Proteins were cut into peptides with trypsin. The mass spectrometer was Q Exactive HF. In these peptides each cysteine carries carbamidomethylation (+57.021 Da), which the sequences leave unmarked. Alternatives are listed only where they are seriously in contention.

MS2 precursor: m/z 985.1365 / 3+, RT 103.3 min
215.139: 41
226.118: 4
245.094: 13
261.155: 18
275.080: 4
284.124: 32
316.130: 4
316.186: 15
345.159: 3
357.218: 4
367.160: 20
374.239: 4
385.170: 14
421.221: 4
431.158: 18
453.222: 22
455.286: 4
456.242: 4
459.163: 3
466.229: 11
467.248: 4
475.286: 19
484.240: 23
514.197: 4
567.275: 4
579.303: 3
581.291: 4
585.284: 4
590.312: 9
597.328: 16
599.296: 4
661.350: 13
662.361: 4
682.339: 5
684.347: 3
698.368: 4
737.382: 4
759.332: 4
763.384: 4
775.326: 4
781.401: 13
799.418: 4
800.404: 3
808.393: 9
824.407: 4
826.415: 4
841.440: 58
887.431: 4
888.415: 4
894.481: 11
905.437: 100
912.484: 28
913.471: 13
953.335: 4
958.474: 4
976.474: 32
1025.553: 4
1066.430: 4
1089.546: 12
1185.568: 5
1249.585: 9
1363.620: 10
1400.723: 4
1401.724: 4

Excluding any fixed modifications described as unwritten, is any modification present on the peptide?
Yes, modified as follows: oxidation on M22.

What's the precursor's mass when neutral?
Applying (m/z − 1.00728) × 3 yields 2952.388 Da.

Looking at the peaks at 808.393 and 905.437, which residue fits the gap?
Taking the difference yields 97.044, in agreement with proline (P), residue mass 97.053.

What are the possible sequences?
TLTPADTVISAASCTTNCLAPM[+15.9949]ADTLNK 99%

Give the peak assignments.
- b2+, 215.139
- internal-PM[+15.9949], 245.094
- y2+, 261.155
- internal-NC, 275.080
- internal-PAD, 284.124
- internal-APM[+15.9949], 316.130
- b3+, 316.186
- internal-CLA, 345.159
- y3+, 374.239
- internal-TPAD, 385.170
- y8-CH4SO++, 421.221
- internal-PM[+15.9949]AD, 431.158
- y8++, 453.222
- y4+, 475.286
- internal-PADTV, 484.240
- b6-H2O+, 581.291
- y5+, 590.312
- internal-PADTVI, 597.328
- b6+, 599.296
- y6+, 661.350
- y6+ M+1, 662.361
- b8-H2O+, 781.401
- b8+, 799.418
- y7+, 808.393
- y8-CH4SO+, 841.440
- y8-H2O+, 887.431
- y8-NH3+, 888.415
- b9-H2O+, 894.481
- y8+, 905.437
- y9-CH4SO+, 912.484
- y9-H2O+, 958.474
- y9+, 976.474
- y10-CH4SO+, 1025.553
- y10+, 1089.546
- y11+, 1249.585
- y12+, 1363.620